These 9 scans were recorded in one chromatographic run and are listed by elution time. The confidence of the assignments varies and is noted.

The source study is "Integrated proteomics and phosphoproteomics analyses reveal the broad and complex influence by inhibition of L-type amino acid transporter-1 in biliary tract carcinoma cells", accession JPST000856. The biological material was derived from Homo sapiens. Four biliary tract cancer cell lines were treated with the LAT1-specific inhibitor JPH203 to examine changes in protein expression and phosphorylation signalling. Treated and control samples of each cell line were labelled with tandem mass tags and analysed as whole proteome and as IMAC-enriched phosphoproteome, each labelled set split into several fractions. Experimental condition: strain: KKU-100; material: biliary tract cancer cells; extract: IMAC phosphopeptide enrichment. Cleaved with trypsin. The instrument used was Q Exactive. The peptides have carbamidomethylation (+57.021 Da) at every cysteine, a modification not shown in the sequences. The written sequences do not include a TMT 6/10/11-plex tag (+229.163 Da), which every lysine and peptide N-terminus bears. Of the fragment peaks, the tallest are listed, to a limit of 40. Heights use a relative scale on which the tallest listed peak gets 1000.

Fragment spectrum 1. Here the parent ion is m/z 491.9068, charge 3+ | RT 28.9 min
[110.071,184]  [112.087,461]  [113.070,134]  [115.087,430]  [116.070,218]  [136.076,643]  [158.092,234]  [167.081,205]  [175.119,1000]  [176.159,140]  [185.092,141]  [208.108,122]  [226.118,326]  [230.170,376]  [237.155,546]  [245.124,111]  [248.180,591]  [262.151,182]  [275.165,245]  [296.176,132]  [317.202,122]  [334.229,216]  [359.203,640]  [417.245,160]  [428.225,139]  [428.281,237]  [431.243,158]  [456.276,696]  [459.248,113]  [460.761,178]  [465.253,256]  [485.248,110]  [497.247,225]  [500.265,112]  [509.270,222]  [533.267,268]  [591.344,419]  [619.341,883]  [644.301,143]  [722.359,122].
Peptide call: SRYPQSS(ph)PSR
Estimated probability: 95%
Competing matches: none
Mods: phosphorylation on S7; Precursor error: +0.7 ppm; Explained intensity: 61%; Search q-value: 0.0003; Protein match: UPF0606 protein KIAA1549L (KIAA1549L, Q6ZVL6)
Peak identities: 112.09 is R-NH3 immonium, 136.08 is Y immonium, 158.09 is y1-NH3, 167.08 is internal PS-H2O, 175.12 is y1, 185.09 is internal PS, 226.12 is internal PQ, 230.17 is intact tag, 237.16 is b2(2+), 245.12 is y2-NH3, 262.15 is y2, 317.20 is b1, 359.20 is y3, 428.23 is y4-H3PO4, 431.24 is b5(2+), 456.28 is b2-NH3, 459.25 is parent-H3PO4(3+), 509.27 is b7-H3PO4(2+), 619.34 is b3-NH3

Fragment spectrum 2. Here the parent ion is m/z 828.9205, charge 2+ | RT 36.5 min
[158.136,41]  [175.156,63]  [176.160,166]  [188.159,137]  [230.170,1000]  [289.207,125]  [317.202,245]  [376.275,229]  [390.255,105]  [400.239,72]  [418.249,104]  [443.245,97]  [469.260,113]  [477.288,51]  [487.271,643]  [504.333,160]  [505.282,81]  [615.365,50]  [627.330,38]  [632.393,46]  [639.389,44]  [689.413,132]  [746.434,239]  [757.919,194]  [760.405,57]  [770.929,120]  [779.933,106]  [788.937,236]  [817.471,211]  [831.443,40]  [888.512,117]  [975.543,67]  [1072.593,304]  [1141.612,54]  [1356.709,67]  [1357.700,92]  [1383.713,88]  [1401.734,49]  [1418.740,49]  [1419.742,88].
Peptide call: STS(ph)PSAAGGQQK
Estimated probability: 98%
Competing matches: none
Mods: phosphorylation on S3; Precursor error: -1.3 ppm; Explained intensity: 68%; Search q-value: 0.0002; Protein match: Zinc finger protein 800 (ZNF800, Q2TB10)
Peak identities: 230.17 is intact tag, 289.21 is a1, 317.20 is b1, 376.28 is y1, 390.26 is a2, 400.24 is b2-H2O, 418.25 is b2, 487.27 is b3-H3PO4, 504.33 is y2, 615.37 is y3-NH3, 632.39 is y3, 689.41 is y4, 746.43 is y5, 779.93 is parent-H3PO4(2+), 817.47 is y6, 888.51 is y7, 975.54 is y8, 1072.59 is y9, 1141.61 is y10-H3PO4

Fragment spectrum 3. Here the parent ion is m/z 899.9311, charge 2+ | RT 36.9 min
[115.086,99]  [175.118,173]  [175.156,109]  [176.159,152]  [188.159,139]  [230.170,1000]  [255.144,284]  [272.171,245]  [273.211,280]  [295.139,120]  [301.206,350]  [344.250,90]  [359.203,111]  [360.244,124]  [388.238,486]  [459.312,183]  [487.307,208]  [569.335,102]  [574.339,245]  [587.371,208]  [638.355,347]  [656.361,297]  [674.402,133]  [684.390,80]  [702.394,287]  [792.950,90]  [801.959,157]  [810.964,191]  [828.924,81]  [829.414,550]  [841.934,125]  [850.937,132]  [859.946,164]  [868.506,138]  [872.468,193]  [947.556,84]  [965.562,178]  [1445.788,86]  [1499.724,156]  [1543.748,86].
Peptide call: ASVSQTS(ph)PQSASSPR
Estimated probability: 95%
Competing matches: none
Mods: phosphorylation on S7; Precursor error: +0.9 ppm; Explained intensity: 61%; Protein match: RB1-inducible coiled-coil protein 1 (RB1CC1, Q8TDY2)
Peak identities: 175.12 is y1, 230.17 is intact tag, 255.14 is y2-NH3, 272.17 is y2, 273.21 is a1, 301.21 is b1, 359.20 is y3, 360.24 is a2, 388.24 is b2, 459.31 is a3, 487.31 is b3, 574.34 is b4, 674.40 is a5, 684.39 is b5-H2O, 702.39 is b5, 829.41 is y8, 850.94 is parent-H3PO4(2+), 872.47 is b7-H3PO4

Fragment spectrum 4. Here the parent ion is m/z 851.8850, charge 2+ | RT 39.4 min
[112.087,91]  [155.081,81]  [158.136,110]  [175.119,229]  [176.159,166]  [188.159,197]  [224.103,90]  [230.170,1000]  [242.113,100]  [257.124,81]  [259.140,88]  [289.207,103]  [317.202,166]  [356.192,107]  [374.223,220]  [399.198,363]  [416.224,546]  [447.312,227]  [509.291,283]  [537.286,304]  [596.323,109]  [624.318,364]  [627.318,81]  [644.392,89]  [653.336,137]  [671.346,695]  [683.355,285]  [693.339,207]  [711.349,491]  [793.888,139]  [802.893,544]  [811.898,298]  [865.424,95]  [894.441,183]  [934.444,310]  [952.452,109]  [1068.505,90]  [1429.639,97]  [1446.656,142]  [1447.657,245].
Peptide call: SGYSSPGS(ph)PGTPGSR
Estimated probability: 65%
Competing matches: SGYSSPGSPGT(ph)PGSR (prob. 35%)
The peaks do not settle the modification site.
Protein match: Microtubule-associated protein tau (MAPT, P10636)
Peak identities (top candidate): 112.09 is R-NH3 immonium, 155.08 is internal PG, 175.12 is y1, 224.10 is internal SPG-H2O, 230.17 is intact tag, 242.11 is internal SPG, 289.21 is a1, 317.20 is b1, 374.22 is b2, 399.20 is y4-NH3, 416.22 is y4, 509.29 is a3, 537.29 is b3, 596.32 is a4, 624.32 is b4, 653.34 is y7-H2O, 671.35 is y7, 683.36 is a5, 693.34 is b5-H2O, 711.35 is b5, 802.89 is parent-H3PO4(2+), 865.42 is b7, 894.44 is y10-H3PO4, 934.44 is b8-H3PO4, 1068.51 is y12-H3PO4

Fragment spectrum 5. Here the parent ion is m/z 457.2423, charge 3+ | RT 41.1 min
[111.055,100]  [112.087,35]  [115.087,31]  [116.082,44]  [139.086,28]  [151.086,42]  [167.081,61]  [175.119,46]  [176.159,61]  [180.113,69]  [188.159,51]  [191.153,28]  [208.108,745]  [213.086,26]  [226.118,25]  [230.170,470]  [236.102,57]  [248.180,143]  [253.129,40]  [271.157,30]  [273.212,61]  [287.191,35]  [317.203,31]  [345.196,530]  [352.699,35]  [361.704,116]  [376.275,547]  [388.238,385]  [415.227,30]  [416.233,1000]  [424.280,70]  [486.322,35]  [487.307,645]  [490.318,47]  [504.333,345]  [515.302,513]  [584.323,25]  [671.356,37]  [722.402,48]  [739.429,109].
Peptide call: DAVSS(ph)PQK
Estimated probability: 75%
Competing matches: DAVS(ph)SPQK (prob. 25%)
The peaks do not settle the modification site.
Protein match: RNA polymerase II elongation factor ELL2 (ELL2, O00472)
Peak identities (top candidate): 226.12 is internal PQ, 230.17 is intact tag, 317.20 is a1, 345.20 is b1, 376.28 is y1, 388.24 is a2, 416.23 is b2, 486.32 is y2-H2O, 487.31 is a3, 504.33 is y2, 515.30 is b3, 584.32 is b4-H2O, 671.36 is b5-H3PO4

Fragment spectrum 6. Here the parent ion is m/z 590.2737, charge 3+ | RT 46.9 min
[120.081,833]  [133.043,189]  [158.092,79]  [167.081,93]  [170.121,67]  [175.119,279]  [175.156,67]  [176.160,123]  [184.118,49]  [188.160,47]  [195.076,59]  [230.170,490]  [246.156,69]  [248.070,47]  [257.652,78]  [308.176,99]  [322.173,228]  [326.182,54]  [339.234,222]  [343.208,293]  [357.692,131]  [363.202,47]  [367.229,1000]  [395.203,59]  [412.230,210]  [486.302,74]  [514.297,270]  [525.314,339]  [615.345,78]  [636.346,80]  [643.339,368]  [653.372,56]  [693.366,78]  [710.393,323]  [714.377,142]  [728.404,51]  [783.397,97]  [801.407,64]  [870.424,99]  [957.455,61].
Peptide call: HFEASCGQLS(ph)PAR
Estimated probability: 99%
Competing matches: none
Mods: phosphorylation on S10; Precursor error: +1.5 ppm; Explained intensity: 88%; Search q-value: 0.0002; Protein match: AP-4 complex accessory subunit Tepsin (TEPSIN, Q96N21)
Peak identities: 120.08 is F immonium, 133.04 is C(cam) immonium, 158.09 is y1-NH3, 175.12 is y1, 184.12 is b1(2+), 230.17 is intact tag, 246.16 is y2, 248.07 is internal SC, 257.65 is b2(2+), 322.17 is b3(2+), 326.18 is y3-NH3, 339.23 is a1, 343.21 is y3, 357.69 is b4(2+), 367.23 is b1, 412.23 is y4-H3PO4, 486.30 is a2, 514.30 is b2, 525.31 is y5-H3PO4, 615.35 is a3, 643.34 is b3, 653.37 is y6-H3PO4, 710.39 is y7-H3PO4, 714.38 is b4, 783.40 is b5-H2O, 801.41 is b5, 870.42 is y8-H3PO4, 957.46 is y9-H3PO4

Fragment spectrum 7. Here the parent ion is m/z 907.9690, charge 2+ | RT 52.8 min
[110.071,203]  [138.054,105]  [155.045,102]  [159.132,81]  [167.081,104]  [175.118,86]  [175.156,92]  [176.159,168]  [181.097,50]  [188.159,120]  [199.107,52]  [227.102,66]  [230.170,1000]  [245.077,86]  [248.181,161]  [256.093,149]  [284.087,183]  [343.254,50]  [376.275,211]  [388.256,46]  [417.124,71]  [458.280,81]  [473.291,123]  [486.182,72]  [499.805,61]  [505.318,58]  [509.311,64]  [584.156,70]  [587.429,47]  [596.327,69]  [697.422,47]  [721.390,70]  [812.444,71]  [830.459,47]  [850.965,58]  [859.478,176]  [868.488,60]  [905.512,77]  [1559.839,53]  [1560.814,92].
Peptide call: IDRT(ph)DAISEEK
Estimated probability: 90%
Competing matches: none
Mods: phosphorylation on T4; Precursor error: +0.3 ppm; Explained intensity: 36%; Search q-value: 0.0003; Protein match: Small COPII coat GTPase SAR1A (SAR1A, Q9NR31)
Peak identities: 230.17 is intact tag, 343.25 is b1, 376.28 is y1, 458.28 is b2, 505.32 is y2, 697.42 is b4-H3PO4, 721.39 is y4, 812.44 is b5-H3PO4, 905.51 is y6

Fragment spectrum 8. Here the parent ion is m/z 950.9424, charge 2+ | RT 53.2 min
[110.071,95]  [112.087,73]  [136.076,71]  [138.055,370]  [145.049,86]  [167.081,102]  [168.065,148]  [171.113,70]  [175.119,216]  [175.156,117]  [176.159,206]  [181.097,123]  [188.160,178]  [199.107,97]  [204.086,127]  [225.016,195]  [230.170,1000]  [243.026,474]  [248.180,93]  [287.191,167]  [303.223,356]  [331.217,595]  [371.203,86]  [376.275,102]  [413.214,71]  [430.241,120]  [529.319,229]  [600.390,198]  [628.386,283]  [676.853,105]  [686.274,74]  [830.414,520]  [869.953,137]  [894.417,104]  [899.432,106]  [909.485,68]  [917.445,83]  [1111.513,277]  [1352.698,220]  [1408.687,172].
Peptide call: TPTVPDS(ph)PGYM(ox)GPTR
Estimated probability: 90%
Competing matches: none
Mods: phosphorylation on S7 and oxidation on M11; Precursor error: +3.2 ppm; Explained intensity: 49%; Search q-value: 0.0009; Protein match: Protein MTSS 2 (MTSS2, Q765P7)
Peak identities: 112.09 is R-NH3 immonium, 136.08 is Y immonium, 175.12 is y1, 230.17 is intact tag, 303.22 is a1, 331.22 is b1, 413.21 is y4-NH3, 430.24 is y4, 529.32 is b3, 600.39 is a4, 628.39 is b4, 830.41 is y8-CH4SO, 894.42 is y8, 909.49 is b7-H3PO4

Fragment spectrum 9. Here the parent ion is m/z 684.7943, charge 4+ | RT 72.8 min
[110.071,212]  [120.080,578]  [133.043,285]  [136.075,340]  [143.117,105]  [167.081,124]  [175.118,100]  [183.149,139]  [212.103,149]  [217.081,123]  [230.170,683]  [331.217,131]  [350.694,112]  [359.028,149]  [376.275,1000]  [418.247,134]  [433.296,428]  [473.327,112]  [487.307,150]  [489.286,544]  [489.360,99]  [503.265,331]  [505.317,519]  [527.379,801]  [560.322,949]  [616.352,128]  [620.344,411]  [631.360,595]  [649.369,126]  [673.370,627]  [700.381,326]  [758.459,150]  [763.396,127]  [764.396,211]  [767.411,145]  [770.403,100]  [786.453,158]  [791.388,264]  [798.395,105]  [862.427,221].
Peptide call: TSAAACAVT(ph)DLS(ph)DDSDFDEK
Estimated probability: 40%
Competing matches: TSAAACAVT(ph)DLSDDS(ph)DFDEK (prob. 25%); TSAAACAVTDLS(ph)DDS(ph)DFDEK (prob. 25%)
The peaks do not settle the modification site.
Protein match: Something about silencing protein 10 (UTP3, Q9NQZ2)
Peak identities (top candidate): 120.08 is F immonium, 133.04 is C(cam) immonium, 230.17 is intact tag, 331.22 is b1, 376.28 is y1, 418.25 is b2, 487.31 is y2-H2O, 489.29 is b3, 505.32 is y2, 560.32 is b4, 620.34 is y3, 631.36 is b5, 763.40 is a6, 767.41 is y4, 791.39 is b6, 862.43 is b7